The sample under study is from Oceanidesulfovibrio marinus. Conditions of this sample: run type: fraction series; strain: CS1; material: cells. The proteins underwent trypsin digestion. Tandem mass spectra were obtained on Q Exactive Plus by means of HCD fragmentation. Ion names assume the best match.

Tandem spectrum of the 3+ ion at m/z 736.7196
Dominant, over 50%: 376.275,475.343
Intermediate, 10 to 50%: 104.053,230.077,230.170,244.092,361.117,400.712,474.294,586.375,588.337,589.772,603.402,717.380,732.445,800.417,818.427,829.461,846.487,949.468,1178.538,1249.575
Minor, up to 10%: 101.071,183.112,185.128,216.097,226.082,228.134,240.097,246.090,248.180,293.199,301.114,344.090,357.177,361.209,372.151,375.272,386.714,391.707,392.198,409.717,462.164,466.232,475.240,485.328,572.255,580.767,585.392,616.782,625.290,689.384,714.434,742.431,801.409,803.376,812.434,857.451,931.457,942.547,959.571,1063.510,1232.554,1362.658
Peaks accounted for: 376.275 [y1], 475.343 [y2], 603.402 [y3], 732.445 [y4], 846.487 [y5], 959.571 [y6], 361.209 [b1], 474.294 [b2], 588.337 [b3], 717.380 [b4], 818.427 [b5], 949.468 [b6], 1063.510 [b7], 1178.538 [b8], 1249.575 [b9], 1362.658 [b10], 585.392 [y3-H2O], 586.375 [y3-NH3], 714.434 [y4-H2O], 829.461 [y5-NH3], 942.547 [y6-NH3], 800.417 [b5-H2O], 931.457 [b6-H2O], 1232.554 [b9-NH3], 689.384 [a4], 185.128 [int. AL], 216.097 [int. NE-CO], 226.082 [int. NE-H2O], 228.134 [int. LN], 230.077 [int. ND], 244.092 [int. NE], 246.090 [int. MN], 301.114 [int. NDA], 357.177 [int. LNE], 361.117 [int. MND], 372.151 [int. NEQ], 462.164 [int. TMND], 101.071 [imm. Q], 104.053 [imm. M], 230.170 [whole tag]
Matches: {"(+229.16)-MLNETMNDALNEQVK(+229.16)": "firm"}
Formula: C87[13C]8H160N22[15N]2O31S2
Calculated mass: 2207.1332 Da
Precursor mass error: +1.7 ppm
Source protein: Ferritin (DQK91_21465, A0A6P1ZDQ8)
Protein's organism: Oceanidesulfovibrio marinus